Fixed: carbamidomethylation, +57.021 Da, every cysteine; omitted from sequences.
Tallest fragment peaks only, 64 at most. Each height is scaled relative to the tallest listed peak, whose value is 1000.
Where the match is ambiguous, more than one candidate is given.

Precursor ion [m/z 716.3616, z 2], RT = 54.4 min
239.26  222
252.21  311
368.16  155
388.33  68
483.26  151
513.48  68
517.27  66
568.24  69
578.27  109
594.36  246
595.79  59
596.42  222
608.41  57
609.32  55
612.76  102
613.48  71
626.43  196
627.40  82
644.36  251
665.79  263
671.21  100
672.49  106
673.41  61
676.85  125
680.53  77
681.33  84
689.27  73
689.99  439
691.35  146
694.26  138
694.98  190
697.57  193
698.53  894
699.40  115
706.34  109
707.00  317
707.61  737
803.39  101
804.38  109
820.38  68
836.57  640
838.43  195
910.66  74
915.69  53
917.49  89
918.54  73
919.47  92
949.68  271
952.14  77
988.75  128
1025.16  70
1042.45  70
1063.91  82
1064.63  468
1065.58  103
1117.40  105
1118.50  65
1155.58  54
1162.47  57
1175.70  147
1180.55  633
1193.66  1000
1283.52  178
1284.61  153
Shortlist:
1. THEDILENLDAR[Label:13C(6)] | very high, 99%
Molecular formula: C53[13C]6H96N18O23
Intensity explained: 53%
Backbone bonds with an ion: 8 of 11
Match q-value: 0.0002
From protein: 3-mercaptopyruvate sulfurtransferase (Mpst, Q99J99)
Protein's organism: Mus musculus
Precursor neutral mass: 1430.709 Da
Order not fixed by the main ion series: T1-H2, L6-E7, N8-L9
Identified fragments: 252.21 -> y2 | 594.36 -> y5 | 836.57 -> y7 | 949.68 -> y8 | 1064.63 -> y9 | 1193.66 -> y10 | 239.26 -> b2 | 368.16 -> b3 | 483.26 -> b4 | 596.42 -> b5 | 838.43 -> b7 | 1065.58 -> b9 | 1180.55 -> b10 | 626.43 -> b11(2+) | 706.34 -> y6-17 | 1175.70 -> y10-18 | 578.27 -> b5-18 | 691.35 -> b6-18 | 820.38 -> b7-18 | 1162.47 -> b10-18 | 568.24 -> a5 | 707.61 -> prec-18(2+)

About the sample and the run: Source species: Mus musculus. enzyme=trypsin. Analysis was carried out on LTQ Orbitrap. Fragment tolerance: 0.5 m/z.